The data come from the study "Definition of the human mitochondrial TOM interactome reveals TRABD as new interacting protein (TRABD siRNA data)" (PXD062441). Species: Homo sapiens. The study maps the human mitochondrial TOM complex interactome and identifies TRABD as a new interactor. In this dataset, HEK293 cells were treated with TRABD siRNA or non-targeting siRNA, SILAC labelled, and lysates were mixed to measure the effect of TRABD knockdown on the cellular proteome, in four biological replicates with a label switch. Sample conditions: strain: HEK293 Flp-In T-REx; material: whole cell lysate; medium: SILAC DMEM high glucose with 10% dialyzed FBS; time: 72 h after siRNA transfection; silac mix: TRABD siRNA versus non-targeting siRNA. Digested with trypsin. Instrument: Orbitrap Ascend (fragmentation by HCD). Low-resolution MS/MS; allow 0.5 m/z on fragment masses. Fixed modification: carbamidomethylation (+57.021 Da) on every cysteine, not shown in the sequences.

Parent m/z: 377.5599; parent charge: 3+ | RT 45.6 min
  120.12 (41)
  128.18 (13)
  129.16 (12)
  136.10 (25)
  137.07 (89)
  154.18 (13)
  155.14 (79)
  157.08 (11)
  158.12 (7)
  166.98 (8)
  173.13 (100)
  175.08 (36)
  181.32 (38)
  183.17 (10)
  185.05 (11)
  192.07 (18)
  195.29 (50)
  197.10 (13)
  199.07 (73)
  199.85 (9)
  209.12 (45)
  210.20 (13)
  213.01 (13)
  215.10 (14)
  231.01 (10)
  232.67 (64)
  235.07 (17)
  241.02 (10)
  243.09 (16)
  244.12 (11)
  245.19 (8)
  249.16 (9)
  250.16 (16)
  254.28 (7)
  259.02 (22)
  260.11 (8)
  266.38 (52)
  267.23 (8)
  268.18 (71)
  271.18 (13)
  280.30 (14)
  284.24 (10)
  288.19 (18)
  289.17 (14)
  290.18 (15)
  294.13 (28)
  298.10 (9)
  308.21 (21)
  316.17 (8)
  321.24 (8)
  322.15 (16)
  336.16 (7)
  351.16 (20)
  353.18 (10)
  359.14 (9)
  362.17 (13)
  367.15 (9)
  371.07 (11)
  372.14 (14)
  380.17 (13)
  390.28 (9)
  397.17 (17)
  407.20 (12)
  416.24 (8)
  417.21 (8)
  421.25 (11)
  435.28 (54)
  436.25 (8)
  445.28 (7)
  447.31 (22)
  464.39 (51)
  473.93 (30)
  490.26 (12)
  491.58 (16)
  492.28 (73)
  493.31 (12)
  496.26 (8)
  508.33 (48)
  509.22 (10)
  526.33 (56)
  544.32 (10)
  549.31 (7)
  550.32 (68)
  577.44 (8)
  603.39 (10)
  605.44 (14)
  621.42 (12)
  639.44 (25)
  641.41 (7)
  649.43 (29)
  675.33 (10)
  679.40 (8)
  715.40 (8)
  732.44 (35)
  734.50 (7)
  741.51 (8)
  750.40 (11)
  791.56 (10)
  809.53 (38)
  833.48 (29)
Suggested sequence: LAHGLLEELK[Label:13C(6)15N(2)]
Match confidence: 0.99
Precursor mass error: -0.7 ppm
Explained intensity: 24%
Bond coverage: 6 of 9
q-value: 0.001
From protein: Stalled ribosome sensor GCN1 (GCN1, Q92616)
Residues: 600-609
Order taken from the database: L1-A2, G4-L5
Identified fragments: y1-18 at 137.07, y1 at 155.14, b2 at 185.05, y2 at 268.18, b3 at 322.15, y8^2 at 473.93, b5 at 492.28, b5+i at 493.31, y4 at 526.33, b6 at 605.44, y5 at 639.44, y7 at 809.53